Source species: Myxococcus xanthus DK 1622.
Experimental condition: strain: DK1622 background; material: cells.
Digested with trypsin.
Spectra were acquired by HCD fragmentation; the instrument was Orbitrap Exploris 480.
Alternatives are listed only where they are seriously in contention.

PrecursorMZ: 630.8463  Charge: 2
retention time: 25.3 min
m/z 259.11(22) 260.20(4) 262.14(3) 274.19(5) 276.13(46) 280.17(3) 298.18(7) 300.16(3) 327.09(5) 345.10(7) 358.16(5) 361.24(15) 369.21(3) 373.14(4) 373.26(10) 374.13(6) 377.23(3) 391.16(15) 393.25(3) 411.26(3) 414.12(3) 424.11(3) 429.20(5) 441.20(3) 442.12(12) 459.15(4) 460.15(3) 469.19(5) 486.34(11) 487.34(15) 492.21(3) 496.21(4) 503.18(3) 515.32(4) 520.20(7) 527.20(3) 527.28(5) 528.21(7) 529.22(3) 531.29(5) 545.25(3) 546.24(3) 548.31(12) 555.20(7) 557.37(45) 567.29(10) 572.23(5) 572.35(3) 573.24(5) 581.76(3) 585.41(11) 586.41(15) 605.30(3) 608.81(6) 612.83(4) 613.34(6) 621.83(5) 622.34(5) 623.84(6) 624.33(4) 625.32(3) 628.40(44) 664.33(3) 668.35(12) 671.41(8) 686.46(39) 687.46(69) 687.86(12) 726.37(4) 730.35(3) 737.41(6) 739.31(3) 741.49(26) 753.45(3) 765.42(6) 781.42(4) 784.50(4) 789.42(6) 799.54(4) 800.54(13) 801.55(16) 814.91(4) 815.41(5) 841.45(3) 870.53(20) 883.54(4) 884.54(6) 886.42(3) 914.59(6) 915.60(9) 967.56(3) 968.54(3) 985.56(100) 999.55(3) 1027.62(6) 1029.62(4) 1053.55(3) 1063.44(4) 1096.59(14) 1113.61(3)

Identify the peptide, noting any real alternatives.
#1 FQDEIAPVTLK - very strong, 99%

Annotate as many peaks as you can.
260.20 = y(2)+, 361.24 = y(3)+, 557.37 = y(5)+, 628.40 = y(6)+, 741.49 = y(7)+, 870.53 = y(8)+, 985.56 = y(9)+, 1113.61 = y(10)+, 276.13 = b(2)+, 391.16 = b(3)+, 1096.59 = y(10)-NH3+, 548.31 = y(10)-H2O++, 259.11 = b(2)-NH3+, 374.13 = b(3)-NH3+, 503.18 = b(4)-NH3+, 621.83 = parent-H2O++, 280.17 = int. PVT-H2O, 298.18 = int. PVT, 358.16 = int. DEI, 369.21 = int. APVT, 373.14 = int. QDE, 411.26 = int. PVTL, 429.20 = int. DEIA, 622.34 = parent-H2O++ M+1
Likely interfering peptide: GGDDNITVIVVR [z=2] - 274.19 = y(2)+, 345.10 = b(4)+, 373.26 = y(3)+, 459.15 = b(5)+, 486.34 = y(4)+, 572.23 = b(6)+, 585.41 = y(5)+, 686.46 = y(6)+, 799.54 = y(7)+